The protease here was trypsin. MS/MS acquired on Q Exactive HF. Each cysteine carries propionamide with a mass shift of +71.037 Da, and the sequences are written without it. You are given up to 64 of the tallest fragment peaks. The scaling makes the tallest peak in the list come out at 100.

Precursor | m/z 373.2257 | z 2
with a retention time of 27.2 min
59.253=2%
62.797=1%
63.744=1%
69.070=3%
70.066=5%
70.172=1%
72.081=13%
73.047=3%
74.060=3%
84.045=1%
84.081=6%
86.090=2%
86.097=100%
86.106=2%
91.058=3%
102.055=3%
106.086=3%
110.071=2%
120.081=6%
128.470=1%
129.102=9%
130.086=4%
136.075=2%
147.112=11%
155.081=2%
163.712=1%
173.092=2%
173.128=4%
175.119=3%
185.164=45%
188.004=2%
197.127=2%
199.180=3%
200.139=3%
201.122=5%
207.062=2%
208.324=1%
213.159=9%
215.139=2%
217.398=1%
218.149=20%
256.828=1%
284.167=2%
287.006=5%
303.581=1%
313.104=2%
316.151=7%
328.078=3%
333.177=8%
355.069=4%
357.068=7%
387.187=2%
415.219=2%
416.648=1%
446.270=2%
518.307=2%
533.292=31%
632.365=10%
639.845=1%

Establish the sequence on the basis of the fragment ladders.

At charge 2+, a precursor m/z of 373.2257 gives a neutral mass of 744.437 Da.

y series | from C-terminus | start H2O + H+ (19.018):
y1 147.112: +128.094 = K
y2 218.149: +71.037 = A
y3 333.177: +115.028 = D
y5 533.292: +200.115 = perhaps L/I + S, or T + V (order unknown)
y6 632.365: +99.073 = V
Step from the last y ion to MH+: 113.08 = L/I

Result: LV<gap 200.115>DAK, incomplete where a mass is shown. L is written for L/I.

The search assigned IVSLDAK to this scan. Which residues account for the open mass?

SL accounts for the 200.115 gap (calc. 200.116).
Peptide mass: 744.438 Da (calculated).

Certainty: confident
Ions assigned: immonium V 72.08; immonium K-17 84.08; immonium L/I 86.10; y1-18 129.10; y1-17 130.09; y1 147.11; a2 185.16; y2-18 200.14; y2-17 201.12; b2 213.16; y2 218.15; y3-17 316.15; y3 333.18; internal-SLDA 387.19; internal-VSLD 415.22; y5 533.29; y6 632.37